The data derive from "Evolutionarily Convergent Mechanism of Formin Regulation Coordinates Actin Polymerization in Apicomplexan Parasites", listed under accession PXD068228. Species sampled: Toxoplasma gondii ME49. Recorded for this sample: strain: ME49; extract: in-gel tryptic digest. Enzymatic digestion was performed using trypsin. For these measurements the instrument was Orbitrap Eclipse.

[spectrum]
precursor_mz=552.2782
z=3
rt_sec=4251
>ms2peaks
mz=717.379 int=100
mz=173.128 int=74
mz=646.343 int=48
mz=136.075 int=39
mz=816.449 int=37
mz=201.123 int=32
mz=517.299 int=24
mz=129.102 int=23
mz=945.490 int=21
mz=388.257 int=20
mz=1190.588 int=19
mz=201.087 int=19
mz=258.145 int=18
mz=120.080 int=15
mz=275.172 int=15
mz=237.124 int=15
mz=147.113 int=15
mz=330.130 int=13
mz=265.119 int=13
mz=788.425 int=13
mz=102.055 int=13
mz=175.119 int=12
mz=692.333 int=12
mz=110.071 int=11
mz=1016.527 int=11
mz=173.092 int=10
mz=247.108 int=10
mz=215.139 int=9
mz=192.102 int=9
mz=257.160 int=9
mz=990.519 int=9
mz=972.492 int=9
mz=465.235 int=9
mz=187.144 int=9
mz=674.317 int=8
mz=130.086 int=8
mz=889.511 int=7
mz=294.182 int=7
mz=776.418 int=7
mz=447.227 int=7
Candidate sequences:
- SLYTSSAEVAEELQK - firm, 99%
PTMs: none
Explained intensity: 83%
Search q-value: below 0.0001
Protein: DEAD/DEAH box helicase domain-containing protein (TGME49_294350, A0A125YTI6)
Matched peaks: 147.113 -> y1; 275.172 -> y2; 388.257 -> y3; 517.299 -> y4; 646.343 -> y5; 717.379 -> y6; 816.449 -> y7; 945.490 -> y8; 1016.527 -> y9; 1190.588 -> y11; 201.123 -> b2; 465.235 -> b4; 129.102 -> y1-18; 130.086 -> y1-17; 257.160 -> y2-18; 258.145 -> y2-17; 447.227 -> b4-18; 692.333 -> b7-18; 173.128 -> a2; 173.092 -> internal AE-28; 201.087 -> internal AE; 237.124 -> internal YT-28; 247.108 -> internal YT-18; 265.119 -> internal YT; 330.130 -> internal AEE; 102.055 -> immonium E; 136.075 -> immonium Y